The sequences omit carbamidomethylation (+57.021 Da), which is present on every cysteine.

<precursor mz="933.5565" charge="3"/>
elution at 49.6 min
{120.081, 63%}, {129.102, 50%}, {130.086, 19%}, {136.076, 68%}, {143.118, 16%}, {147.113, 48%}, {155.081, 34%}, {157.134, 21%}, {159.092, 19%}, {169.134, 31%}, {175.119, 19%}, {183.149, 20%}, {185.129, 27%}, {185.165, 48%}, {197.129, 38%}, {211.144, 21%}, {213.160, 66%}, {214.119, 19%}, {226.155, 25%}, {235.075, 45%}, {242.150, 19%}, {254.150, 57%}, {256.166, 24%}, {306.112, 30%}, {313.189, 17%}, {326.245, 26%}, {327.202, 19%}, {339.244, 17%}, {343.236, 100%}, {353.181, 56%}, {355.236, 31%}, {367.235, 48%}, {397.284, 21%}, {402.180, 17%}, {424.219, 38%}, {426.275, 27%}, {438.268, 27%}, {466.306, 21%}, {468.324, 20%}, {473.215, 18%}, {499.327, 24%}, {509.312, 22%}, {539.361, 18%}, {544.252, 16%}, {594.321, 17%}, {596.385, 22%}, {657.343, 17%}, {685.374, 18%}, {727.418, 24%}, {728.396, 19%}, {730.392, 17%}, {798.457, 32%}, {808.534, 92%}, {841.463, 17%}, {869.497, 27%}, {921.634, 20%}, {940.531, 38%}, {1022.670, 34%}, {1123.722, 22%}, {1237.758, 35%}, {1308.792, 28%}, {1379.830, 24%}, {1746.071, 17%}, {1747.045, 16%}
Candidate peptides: {"VIIAAAGMAAALPGVIAANTTLPVIGVPVK": 0.99}
Modifications: none
Calculated mass: 2797.6503 Da
Precursor error: -1.0 ppm
Identified fragments: 147.113 y1+, 343.236 y3+, 499.327 y5+, 808.534 y8+, 921.634 y9+, 1022.670 y10+, 1123.722 y11+, 1237.758 y12+, 1308.792 y13+, 1379.830 y14+, 1746.071 y18+, 213.160 b2+, 326.245 b3+, 397.284 b4+, 468.324 b5+, 539.361 b6+, 596.385 b7+, 727.418 b8+, 798.457 b9+, 869.497 b10+, 940.531 b11+, 129.102 y1-H2O+, 130.086 y1-NH3+, 185.165 a2+, 155.081 internal-PG, 157.134 internal-IA-CO, 169.134 internal-PV-CO, 183.149 internal-LP-CO, 185.129 internal-IA, 197.129 internal-PV, 211.144 internal-LP, 214.119 internal-AAA, 254.150 internal-PGV, 256.166 internal-IAA, 327.202 internal-IAAA, 355.236 internal-VIAA, 367.235 internal-LPGV, 466.306 internal-PVIGV, 509.312 internal-PGVIAA

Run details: Cleavage enzyme: trypsin. For these measurements the instrument was Q Exactive HF and fragmentation was done by HCD.